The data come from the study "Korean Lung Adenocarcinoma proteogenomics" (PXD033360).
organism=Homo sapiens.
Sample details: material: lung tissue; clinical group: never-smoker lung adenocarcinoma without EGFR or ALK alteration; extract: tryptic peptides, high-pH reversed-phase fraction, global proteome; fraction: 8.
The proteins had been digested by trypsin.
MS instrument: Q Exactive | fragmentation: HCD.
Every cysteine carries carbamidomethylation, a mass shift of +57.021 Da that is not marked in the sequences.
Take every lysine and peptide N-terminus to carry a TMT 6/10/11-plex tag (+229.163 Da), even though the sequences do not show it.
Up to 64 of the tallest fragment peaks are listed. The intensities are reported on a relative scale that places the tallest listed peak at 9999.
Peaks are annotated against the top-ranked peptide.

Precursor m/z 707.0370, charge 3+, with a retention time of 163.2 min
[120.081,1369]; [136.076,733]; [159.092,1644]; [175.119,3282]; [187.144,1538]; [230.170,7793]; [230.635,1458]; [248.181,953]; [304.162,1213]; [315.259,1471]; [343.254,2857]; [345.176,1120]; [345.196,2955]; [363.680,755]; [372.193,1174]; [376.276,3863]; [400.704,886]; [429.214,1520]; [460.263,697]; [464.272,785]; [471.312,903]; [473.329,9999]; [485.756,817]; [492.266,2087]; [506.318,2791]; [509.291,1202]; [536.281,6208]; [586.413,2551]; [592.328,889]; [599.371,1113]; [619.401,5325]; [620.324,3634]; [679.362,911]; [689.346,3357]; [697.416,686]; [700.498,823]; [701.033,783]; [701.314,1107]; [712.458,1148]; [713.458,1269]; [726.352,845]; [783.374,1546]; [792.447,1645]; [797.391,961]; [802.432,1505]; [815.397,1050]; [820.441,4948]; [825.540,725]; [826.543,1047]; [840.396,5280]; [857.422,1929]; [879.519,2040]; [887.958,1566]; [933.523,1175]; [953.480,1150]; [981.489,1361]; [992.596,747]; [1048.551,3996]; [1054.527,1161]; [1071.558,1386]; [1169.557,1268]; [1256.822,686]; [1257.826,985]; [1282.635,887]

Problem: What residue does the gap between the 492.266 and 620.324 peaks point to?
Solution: Here the gap is 128.058, a match for glutamine (Q) with its residue mass of 128.059.

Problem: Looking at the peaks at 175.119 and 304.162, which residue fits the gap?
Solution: Between the peaks lies a gap of 129.043, matching glutamate (E), for which the residue mass is 129.043.

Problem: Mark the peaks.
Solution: immonium F at 120.08 | y1 at 175.12 | tag ion at 230.17 | y3²⁺ at 230.64 | y2 at 304.16 | b1 at 345.20 | y6-NH3²⁺ at 363.68 | y6²⁺ at 372.19 | y7²⁺ at 400.70 | y8²⁺ at 429.21 | y3 at 460.26 | a2 at 464.27 | y9²⁺ at 485.76 | b2 at 492.27 | y10²⁺ at 536.28 | a3 at 592.33 | b3 at 620.32 | b4-H2O at 689.35 | p-H2O³⁺ at 701.03 | y6-NH3 at 726.35 | y7-NH3 at 783.37 | a5 at 792.45 | b5-H2O at 802.43 | b5 at 820.44 | y8-NH3 at 840.40 | y8 at 857.42 | y16²⁺ at 887.96 | b6 at 933.52 | y9-NH3 at 953.48 | b7 at 1048.55 | y10-NH3 at 1054.53 | y10 at 1071.56 | y11-NH3 at 1169.56 | y12-NH3 at 1282.64

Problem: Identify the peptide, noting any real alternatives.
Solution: DFQSILDTLGGPGERER 99%

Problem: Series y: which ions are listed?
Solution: y1, y2, y3, y6, y7, y8, y9, y10 and y16.

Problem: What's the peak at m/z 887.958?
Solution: Peak m/z 887.958 -> y16²⁺: the last 16 residues (FQSILDTLGGPGERER), charge 2+.